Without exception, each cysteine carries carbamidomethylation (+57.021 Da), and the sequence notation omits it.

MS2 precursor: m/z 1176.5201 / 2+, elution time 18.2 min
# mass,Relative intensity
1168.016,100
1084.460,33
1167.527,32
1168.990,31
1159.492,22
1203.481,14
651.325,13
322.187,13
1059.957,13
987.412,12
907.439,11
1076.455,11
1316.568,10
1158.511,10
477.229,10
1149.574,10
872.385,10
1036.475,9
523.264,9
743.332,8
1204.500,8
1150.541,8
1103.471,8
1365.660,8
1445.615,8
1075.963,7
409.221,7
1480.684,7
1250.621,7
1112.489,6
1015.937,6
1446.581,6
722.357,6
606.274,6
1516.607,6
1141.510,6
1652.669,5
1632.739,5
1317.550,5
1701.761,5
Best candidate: ALHSNQANAELTDDEHENESK
Probability: 0.99
Modifications: none
Elemental formula: C94H146N30O41
Backbone bonds with an ion: 17 of 20
Measured neutral mass: 2351.026 Da
Annotated peaks: 322.187 (b3), 409.221 (b4), 477.229 (y4), 523.264 (b5), 606.274 (y5), 651.325 (b6), 722.357 (b7), 743.332 (y6), 872.385 (y7), 907.439 (b9), 987.412 (y8), 1015.937 (y18 2+), 1036.475 (b10), 1059.957 (b19 2+), 1075.963 (y19-NH3 2+), 1076.455 (y19-NH3 2+ isotope), 1084.460 (y19 2+), 1103.471 (b20 2+), 1149.574 (b11), 1167.527 (prec-H2O 2+), 1168.016 (prec-NH3 2+), 1203.481 (y10), 1250.621 (b12), 1316.568 (y11), 1365.660 (b13), 1445.615 (y12), 1480.684 (b14)

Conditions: Fragmentation by HCD. Sample: chemically synthesised peptides.